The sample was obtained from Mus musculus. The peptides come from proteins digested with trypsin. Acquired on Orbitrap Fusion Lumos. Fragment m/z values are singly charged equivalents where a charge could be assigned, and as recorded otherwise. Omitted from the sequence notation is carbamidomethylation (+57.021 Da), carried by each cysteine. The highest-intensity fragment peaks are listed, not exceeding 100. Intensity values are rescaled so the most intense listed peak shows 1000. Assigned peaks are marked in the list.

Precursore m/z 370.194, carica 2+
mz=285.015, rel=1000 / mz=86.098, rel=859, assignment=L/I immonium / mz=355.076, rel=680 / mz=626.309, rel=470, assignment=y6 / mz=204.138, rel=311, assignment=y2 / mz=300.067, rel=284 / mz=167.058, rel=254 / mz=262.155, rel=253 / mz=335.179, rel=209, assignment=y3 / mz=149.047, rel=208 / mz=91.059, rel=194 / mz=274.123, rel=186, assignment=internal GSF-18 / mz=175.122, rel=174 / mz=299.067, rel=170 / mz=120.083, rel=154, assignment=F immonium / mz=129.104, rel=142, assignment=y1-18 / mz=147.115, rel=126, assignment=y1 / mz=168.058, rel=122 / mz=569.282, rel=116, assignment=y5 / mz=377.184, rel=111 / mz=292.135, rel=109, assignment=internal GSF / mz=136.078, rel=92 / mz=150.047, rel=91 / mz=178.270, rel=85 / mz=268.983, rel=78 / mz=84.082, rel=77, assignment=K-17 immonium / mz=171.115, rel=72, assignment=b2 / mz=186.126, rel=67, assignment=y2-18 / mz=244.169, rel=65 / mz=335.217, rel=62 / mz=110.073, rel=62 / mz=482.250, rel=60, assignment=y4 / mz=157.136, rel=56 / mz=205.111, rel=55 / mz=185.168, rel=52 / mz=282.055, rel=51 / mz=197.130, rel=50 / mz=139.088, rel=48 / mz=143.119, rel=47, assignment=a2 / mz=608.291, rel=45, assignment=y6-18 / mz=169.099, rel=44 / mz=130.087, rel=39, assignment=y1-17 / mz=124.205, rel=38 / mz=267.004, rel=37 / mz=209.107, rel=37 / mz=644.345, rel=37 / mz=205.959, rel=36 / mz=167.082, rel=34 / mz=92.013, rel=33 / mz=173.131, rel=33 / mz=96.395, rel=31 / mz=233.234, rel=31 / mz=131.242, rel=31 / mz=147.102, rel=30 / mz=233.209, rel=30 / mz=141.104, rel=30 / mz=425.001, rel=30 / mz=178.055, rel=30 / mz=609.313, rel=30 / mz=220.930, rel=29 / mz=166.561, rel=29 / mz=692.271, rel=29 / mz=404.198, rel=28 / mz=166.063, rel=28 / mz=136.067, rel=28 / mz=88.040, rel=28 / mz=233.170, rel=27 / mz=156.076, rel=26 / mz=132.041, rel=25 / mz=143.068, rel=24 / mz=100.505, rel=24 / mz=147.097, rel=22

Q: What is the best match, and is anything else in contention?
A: IGSFMGK, 99%

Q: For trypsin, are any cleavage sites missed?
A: No site was missed.

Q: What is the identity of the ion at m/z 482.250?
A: The peak at m/z 482.250 is assigned to y4, which represents the last 4 residues (FMGK), charge 1+.